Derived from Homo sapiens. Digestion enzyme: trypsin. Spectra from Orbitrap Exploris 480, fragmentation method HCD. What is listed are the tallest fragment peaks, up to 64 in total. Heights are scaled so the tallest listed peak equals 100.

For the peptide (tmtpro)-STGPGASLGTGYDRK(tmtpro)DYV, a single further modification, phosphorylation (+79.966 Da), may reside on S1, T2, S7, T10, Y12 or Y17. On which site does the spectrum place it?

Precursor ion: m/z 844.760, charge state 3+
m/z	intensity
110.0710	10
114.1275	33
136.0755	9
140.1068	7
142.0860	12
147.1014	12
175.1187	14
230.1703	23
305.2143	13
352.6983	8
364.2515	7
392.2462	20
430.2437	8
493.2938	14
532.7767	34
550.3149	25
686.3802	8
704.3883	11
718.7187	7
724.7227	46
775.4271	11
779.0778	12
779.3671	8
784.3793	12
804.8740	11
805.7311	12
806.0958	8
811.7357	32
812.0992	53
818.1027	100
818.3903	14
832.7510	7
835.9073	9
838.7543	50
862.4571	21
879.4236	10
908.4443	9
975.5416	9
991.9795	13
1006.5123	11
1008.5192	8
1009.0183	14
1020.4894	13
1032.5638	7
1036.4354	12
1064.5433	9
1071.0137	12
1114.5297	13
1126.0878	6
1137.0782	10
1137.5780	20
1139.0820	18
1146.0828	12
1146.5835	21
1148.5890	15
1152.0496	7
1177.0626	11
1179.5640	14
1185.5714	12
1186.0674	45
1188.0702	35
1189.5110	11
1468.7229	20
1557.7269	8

(tmtpro)-STGPGASLGTGYDRK(tmtpro)DY(ph)V, with Y17 as the site. Y17, not Y12, is consistent with y5(2+) at 532.7767, y6 at 1179.5640 and b13 at 1468.7229. y5(2+) at 532.7767, y6 at 1179.5640 and b13 at 1468.7229 can be matched with the modification on Y17, but not with it on T10. Modification at Y17 explains y5(2+) at 532.7767, b7 at 862.4571 and b13 at 1468.7229; modification at S7 does not.

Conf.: 99%
Labelled peaks: [(812.0992, "precursor-98(3+)"), (838.7543, "precursor-18(3+)"), (532.7767, "y5(2+)"), (550.3149, "b3"), (862.4571, "b7"), (392.2462, "b1"), (1468.7229, "b13"), (1179.5640, "y6"), (493.2938, "b2"), (991.9795, "y15(2+)"), (1020.4894, "y16(2+)"), (305.2143, "tag ion"), (1071.0137, "y17(2+)"), (775.4271, "b6"), (704.3883, "b5"), (879.4236, "y12(2+)"), (1064.5433, "y5"), (975.5416, "b8"), (835.9073, "y11(2+)"), (136.0755, "imm(Y)"), (908.4443, "y4"), (1557.7269, "y10"), (779.3671, "y10(2+)"), (686.3802, "b5-18"), (364.2515, "a1"), (1032.5638, "b9")]